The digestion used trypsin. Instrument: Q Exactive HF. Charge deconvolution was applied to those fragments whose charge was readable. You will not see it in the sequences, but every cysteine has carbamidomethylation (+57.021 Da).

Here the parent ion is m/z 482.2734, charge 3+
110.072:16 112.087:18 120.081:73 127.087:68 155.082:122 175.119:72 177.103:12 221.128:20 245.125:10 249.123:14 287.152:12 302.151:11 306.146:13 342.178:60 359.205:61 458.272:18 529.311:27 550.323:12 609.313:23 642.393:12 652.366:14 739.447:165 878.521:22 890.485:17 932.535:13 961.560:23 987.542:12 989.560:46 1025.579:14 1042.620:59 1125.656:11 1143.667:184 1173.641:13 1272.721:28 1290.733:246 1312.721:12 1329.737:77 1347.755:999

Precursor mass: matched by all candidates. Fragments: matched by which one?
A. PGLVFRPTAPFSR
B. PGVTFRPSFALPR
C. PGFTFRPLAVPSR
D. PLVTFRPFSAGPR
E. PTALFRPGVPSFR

The peptide is PGFTFRPLAVPSR (C). b and y ions matched to peaks: 4 for A, 5 for B, 13 for C, 3 for D and 2 for E.

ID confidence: 99%
Interpreted peaks: y12 = 1347.755, y11 = 1290.733, y10 = 1143.667, y7 = 739.447, b2 = 155.082, y12-H2O = 1329.737, immonium F = 120.081, y1 = 175.119, a2 = 127.087, y3 = 359.205, y3-NH3 = 342.178, y9 = 1042.620, y11-H2O = 1272.721, y5 = 529.311, y8-NH3 = 878.521, y4-NH3²⁺ = 221.128, y4 = 458.272, immonium R-NH3 = 112.087, internal FT = 249.123, internal GFT = 306.146, y6 = 642.393, b9 = 987.542, b3 = 302.151, y10-H2O = 1125.656, y2-NH3 = 245.125